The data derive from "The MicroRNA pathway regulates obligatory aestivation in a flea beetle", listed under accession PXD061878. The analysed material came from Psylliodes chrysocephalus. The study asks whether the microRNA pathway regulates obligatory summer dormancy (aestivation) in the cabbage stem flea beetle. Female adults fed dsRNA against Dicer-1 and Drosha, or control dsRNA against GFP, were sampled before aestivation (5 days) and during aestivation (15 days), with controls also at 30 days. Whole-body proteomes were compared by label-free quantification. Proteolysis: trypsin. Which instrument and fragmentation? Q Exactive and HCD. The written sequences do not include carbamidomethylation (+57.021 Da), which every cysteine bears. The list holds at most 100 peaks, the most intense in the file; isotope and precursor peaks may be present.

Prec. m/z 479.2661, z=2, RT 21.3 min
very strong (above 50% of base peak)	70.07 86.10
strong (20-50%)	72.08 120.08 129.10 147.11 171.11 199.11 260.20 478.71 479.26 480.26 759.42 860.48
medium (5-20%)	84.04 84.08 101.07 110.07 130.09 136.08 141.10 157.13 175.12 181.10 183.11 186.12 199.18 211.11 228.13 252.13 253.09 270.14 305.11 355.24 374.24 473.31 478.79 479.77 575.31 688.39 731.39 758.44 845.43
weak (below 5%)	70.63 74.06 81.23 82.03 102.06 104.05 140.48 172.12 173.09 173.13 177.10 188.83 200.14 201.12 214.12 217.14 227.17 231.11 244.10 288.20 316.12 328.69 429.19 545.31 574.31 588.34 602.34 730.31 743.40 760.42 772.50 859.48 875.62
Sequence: PTAIGEQ(+0.98)IK
Estimated confidence: very likely
Molecular formula: C42H72N10O15 | Theoretical neutral mass: 956.5179 Da | Precursor error: -0.2 ppm | Intensity explained: 55% | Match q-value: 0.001
Matched peaks:
* 70.07 = Imm-P
* 74.06 = Imm-T
* 84.04 = Imm-E-H2O
* 84.08 = Imm-K-NH3
* 86.10 = Imm-L/I
* 102.06 = Imm-E
* 129.10 = y1-H2O
* 130.09 = y1-NH3
* 147.11 = y1
* 171.11 = a2
* 172.12 = a2 iso1
* 173.09 = int(TA)
* 181.10 = b2-H2O
* 199.11 = b2
* 252.13 = b3-H2O
* 260.20 = y2
* 270.14 = b3
* 316.12 = int(GEQ(+0.98))
* 479.26 = precursor(2+)
* 575.31 = y5
* 688.39 = y6
* 759.42 = y7
* 760.42 = y7 iso1
* 860.48 = y8